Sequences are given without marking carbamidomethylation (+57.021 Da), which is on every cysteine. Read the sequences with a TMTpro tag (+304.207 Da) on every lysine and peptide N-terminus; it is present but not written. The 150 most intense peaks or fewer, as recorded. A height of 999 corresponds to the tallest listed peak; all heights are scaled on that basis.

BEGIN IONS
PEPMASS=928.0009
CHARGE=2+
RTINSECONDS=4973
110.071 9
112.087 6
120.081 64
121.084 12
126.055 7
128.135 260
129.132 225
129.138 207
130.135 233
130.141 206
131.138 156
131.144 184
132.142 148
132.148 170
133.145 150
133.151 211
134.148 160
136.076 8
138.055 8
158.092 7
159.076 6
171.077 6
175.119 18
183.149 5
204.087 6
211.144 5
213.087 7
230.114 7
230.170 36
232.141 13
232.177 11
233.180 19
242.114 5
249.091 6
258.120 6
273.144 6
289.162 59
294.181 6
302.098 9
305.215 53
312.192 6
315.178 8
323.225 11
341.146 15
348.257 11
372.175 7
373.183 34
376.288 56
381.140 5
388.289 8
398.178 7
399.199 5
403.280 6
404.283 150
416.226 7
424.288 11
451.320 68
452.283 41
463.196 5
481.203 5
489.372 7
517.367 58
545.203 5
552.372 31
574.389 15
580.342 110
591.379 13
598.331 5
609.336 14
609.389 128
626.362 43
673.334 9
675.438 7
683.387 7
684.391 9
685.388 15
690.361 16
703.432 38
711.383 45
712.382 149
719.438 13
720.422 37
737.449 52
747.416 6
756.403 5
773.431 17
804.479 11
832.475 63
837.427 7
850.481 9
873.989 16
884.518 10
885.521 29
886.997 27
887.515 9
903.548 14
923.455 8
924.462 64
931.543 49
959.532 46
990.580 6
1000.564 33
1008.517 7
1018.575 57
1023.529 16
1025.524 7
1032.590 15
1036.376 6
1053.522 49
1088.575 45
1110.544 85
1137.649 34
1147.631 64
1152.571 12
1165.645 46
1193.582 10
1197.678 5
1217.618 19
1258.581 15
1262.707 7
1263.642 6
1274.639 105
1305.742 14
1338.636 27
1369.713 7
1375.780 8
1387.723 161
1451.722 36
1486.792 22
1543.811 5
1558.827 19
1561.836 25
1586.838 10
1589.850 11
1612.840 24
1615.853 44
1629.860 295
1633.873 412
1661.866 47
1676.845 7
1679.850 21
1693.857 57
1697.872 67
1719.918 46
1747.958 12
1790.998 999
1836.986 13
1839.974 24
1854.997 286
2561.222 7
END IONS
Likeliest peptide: VLGEEVSFPLTM[Oxidation]GR, confident, 99%
Chemical formula: C76[13C]7H136N18[15N]2O25S; Theoretical neutral mass: 1853.9882 Da; Precursor error: -0.5 ppm; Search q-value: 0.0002; Protein match: cGMP-dependent 3',5'-cyclic phosphodiesterase (Pde2a, Q01062); Precursor neutral mass: 1853.987 Da; Residues the ladder does not order: T11-M12
What each peak is: 112.087: Imm-R-NH3; 120.081: Imm-F; 121.084: Imm-F iso1; 128.135: reporter ion; 129.132: reporter ion; 129.138: reporter ion; 130.135: reporter ion; 130.141: reporter ion; 131.138: reporter ion; 131.144: reporter ion; 132.142: reporter ion; 132.148: reporter ion; 133.145: reporter ion; 133.151: reporter ion; 134.148: reporter ion; 158.092: y1-NH3; 175.119: y1; 232.141: y2; 305.215: intact tag; 315.178: y3-CH4SO; 376.288: a1; 404.283: b1; 416.226: y4-CH4SO; 463.196: y4-NH3; 489.372: a2; 517.367: b2; 574.389: b3; 626.362: y6-CH4SO; 673.334: y6-NH3; 675.438: a4; 690.361: y6; 703.432: b4; 773.431: y7-CH4SO; 804.479: a5; 832.475: b5; 837.427: y7; 903.548: a6; 924.462: y8; 931.543: b6; 959.532: y9-CH4SO; 990.580: a7; 1000.564: b7-H2O; 1018.575: b7; 1023.529: y9; 1088.575: y10-CH4SO; 1137.649: a8; 1147.631: b8-H2O; 1152.571: y10; 1165.645: b8; 1217.618: y11-CH4SO; 1262.707: b9; 1274.639: y12-CH4SO; 1338.636: y12; 1375.780: b10; 1387.723: y13-CH4SO; 1451.722: y13; 1854.997: precursor

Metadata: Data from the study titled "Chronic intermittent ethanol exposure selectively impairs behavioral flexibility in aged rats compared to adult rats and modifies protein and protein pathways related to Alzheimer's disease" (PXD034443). Species of origin: Rattus norvegicus. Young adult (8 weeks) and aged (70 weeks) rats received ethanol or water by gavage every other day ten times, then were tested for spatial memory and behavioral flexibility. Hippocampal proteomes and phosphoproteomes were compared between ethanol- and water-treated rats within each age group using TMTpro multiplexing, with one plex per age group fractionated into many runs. Sample conditions: material: hippocampus; time: aged (70 weeks old at start); tmt mix: ethanol gavage and water gavage rats; fraction: 4. Proteolysis: trypsin. Recorded on Q Exactive HF.